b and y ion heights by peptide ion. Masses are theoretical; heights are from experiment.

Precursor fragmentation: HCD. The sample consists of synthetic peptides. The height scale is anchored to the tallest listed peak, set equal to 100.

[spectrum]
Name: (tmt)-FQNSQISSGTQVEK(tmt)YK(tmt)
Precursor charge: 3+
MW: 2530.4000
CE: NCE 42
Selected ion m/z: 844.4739
#Ion m/z | Relative intensity | label
376.276 | 75 | y1
377.239 | 100 | b1
448.802 | 19 | y3++
505.297 | 76 | b2
513.323 | 10 | y4++
539.339 | 58 | y2
562.858 | 11 | y5++
619.340 | 65 | b3
705.922 | 6 | y8++
706.372 | 41 | b4
792.953 | 9 | y10++
834.431 | 98 | b5
849.496 | 7 | y11++
896.597 | 23 | y3
947.515 | 30 | b6
997.041 | 5 | b14++
1025.640 | 29 | y4
1034.547 | 13 | b7
1078.573 | 5 | b15++
1121.579 | 4 | b8
1124.708 | 12 | y5
1178.600 | 8 | b9
1279.648 | 5 | b10
1584.900 | 5 | y10

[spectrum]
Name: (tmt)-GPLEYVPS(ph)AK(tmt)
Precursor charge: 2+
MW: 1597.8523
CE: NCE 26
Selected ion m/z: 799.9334
#Ion m/z | Relative intensity | label
287.192 | 29 | b1
376.276 | 27 | y1
384.244 | 2 | b2
447.313 | 48 | y2
497.328 | 15 | b3
614.311 | 2 | y3
626.371 | 47 | b4
789.434 | 62 | b5
888.503 | 100 | b6

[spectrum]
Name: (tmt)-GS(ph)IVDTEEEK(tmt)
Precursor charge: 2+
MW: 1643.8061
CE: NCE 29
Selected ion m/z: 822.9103
#Ion m/z | Relative intensity | label
287.192 | 34 | b1
376.276 | 63 | y1
454.190 | 42 | b2
505.318 | 41 | y2
567.274 | 7 | b3
634.361 | 33 | y3
666.343 | 29 | b4
763.404 | 21 | y4
781.369 | 44 | b5
864.451 | 100 | y5
979.478 | 46 | y6
1011.460 | 4 | b7
1078.547 | 38 | y7
1140.502 | 6 | b8
1191.631 | 38 | y8
1269.545 | 7 | b9

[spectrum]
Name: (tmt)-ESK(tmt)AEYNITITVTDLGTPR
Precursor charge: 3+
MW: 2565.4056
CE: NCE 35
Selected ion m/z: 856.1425
#Ion m/z | Relative intensity | label
175.119 | 8 | y1
272.172 | 8 | y2
359.213 | 7 | b1
373.219 | 2 | y3
402.255 | 4 | b3++
430.241 | 4 | y4
437.774 | 6 | b4++
446.245 | 2 | b2
502.295 | 31 | b5++
543.325 | 58 | y5
583.827 | 17 | b6++
640.848 | 100 | b7++
658.352 | 6 | y6
697.390 | 44 | b8++
747.914 | 51 | b9++
759.400 | 18 | y7
803.503 | 2 | b3
804.456 | 17 | b10++
854.980 | 12 | b11++
858.468 | 14 | y8
874.540 | 3 | b4
904.514 | 2 | b12++
955.038 | 2 | b13++
959.516 | 38 | y9
1003.582 | 8 | b5
1012.551 | 14 | b14++
1061.091 | 2 | y17++
1072.600 | 23 | y10
1097.604 | 2 | b16++
1104.607 | 6 | y18++
1166.646 | 4 | b6
1173.647 | 40 | y11
1196.654 | 7 | b18++
1280.689 | 8 | b7
1286.731 | 8 | y12
1393.773 | 3 | b8
1400.774 | 7 | y13
1494.820 | 2 | b9
1563.838 | 5 | y14
1692.880 | 2 | y15
1763.917 | 2 | y16

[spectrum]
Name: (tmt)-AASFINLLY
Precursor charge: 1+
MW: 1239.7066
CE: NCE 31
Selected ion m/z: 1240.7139
#Ion m/z | Relative intensity | label
301.207 | 10 | b1
372.244 | 15 | b2
459.276 | 28 | b3
606.345 | 61 | b4
719.429 | 48 | b5
833.472 | 100 | b6
946.556 | 74 | b7
1059.640 | 29 | b8

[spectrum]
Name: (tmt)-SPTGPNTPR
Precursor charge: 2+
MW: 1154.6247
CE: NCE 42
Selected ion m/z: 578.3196
#Ion m/z | Relative intensity | label
175.119 | 35 | y1
272.172 | 44 | y2
317.202 | 99 | b1
373.219 | 12 | y3
515.303 | 35 | b3
572.324 | 100 | b4
584.315 | 9 | y5
641.337 | 29 | y6
742.384 | 13 | y7
783.420 | 53 | b6
839.437 | 87 | y8
884.468 | 16 | b7

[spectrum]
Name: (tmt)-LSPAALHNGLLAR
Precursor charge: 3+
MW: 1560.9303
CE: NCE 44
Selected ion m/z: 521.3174
#Ion m/z | Relative intensity | label
175.119 | 40 | y1
246.156 | 8 | y2
343.254 | 43 | b1
359.240 | 10 | y3
390.727 | 12 | y7++
430.286 | 79 | b2
460.282 | 5 | b7++
472.324 | 4 | y4
517.303 | 3 | b8++
527.339 | 3 | b3
529.346 | 47 | y5
545.814 | 8 | b9++
598.376 | 92 | b4
643.389 | 74 | y6
669.413 | 100 | b5
780.448 | 26 | y7
782.497 | 28 | b6
893.532 | 5 | y8
964.569 | 4 | y9

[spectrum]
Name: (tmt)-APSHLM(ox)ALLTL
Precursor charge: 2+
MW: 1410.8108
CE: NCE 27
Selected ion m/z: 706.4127
#Ion m/z | Relative intensity | label
233.150 | 3 | y2
301.207 | 2 | b1
346.234 | 1 | y3
368.221 | 2 | b5++
441.739 | 13 | b6++
477.257 | 49 | b7++
533.799 | 100 | b8++
590.341 | 68 | b9++
622.351 | 4 | b4
640.865 | 24 | b10++
735.435 | 4 | b5
882.471 | 2 | b6
953.508 | 1 | b7
1066.592 | 2 | b8
1179.676 | 1 | b9

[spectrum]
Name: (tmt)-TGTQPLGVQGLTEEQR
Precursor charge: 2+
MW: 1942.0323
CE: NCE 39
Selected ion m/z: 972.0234
#Ion m/z | Relative intensity | label
175.119 | 45 | y1
303.178 | 49 | y2
331.218 | 38 | b1
388.239 | 22 | b2
432.220 | 24 | y3
489.287 | 58 | b3
561.263 | 6 | y4
617.346 | 100 | b4
662.310 | 11 | y5
775.394 | 6 | y6
827.482 | 24 | b6
832.416 | 18 | y7
884.504 | 28 | b7
960.474 | 15 | y8
983.572 | 19 | b8
1059.543 | 6 | y9
1111.631 | 7 | b9
1116.564 | 23 | y10
1168.652 | 6 | b10
1229.648 | 6 | y11
1281.736 | 4 | b11
1326.701 | 48 | y12
1454.760 | 4 | y13
1555.807 | 3 | y14
1612.829 | 8 | y15

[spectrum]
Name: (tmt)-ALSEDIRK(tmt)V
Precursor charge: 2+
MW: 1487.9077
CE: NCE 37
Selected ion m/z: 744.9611
#Ion m/z | Relative intensity | label
301.207 | 39 | b1
372.768 | 20 | y4++
414.291 | 21 | b2
430.282 | 7 | y5++
475.344 | 18 | y2
501.323 | 7 | b3
507.793 | 7 | b7++
630.366 | 15 | b4
631.445 | 7 | y3
686.422 | 14 | b8++
744.529 | 100 | y4
858.477 | 5 | b6
859.556 | 8 | y5
1014.578 | 6 | b7
1075.631 | 12 | y7
1188.715 | 18 | y8

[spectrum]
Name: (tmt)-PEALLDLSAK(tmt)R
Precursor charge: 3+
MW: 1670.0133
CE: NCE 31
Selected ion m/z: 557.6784
#Ion m/z | Relative intensity | label
175.119 | 6 | y1
345.727 | 1 | y4++
402.269 | 100 | y5++
456.266 | 4 | b2
459.782 | 1 | y6++
516.324 | 2 | y7++
527.303 | 4 | b3
572.866 | 1 | y8++
608.385 | 6 | y9++
640.387 | 7 | b4
672.906 | 1 | y10++
690.446 | 1 | y4
748.958 | 10 | b10++
753.471 | 3 | b5
803.530 | 1 | y5
868.498 | 46 | b6
918.557 | 1 | y6

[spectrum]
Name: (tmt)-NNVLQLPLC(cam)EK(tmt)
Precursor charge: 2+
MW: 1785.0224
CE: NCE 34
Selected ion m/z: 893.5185
#Ion m/z | Relative intensity | label
344.213 | 14 | b1
376.276 | 24 | y1
438.247 | 2 | y5++
458.256 | 25 | b2
505.318 | 10 | y2
557.324 | 40 | b3
665.349 | 17 | y3
670.409 | 30 | b4
778.433 | 4 | y4
798.467 | 60 | b5
875.486 | 100 | y5
911.551 | 45 | b6
988.570 | 21 | y6
1116.628 | 9 | y7
1121.688 | 3 | b8
1229.713 | 11 | y8
1328.781 | 2 | y9
1410.761 | 1 | b10
1442.824 | 1 | y10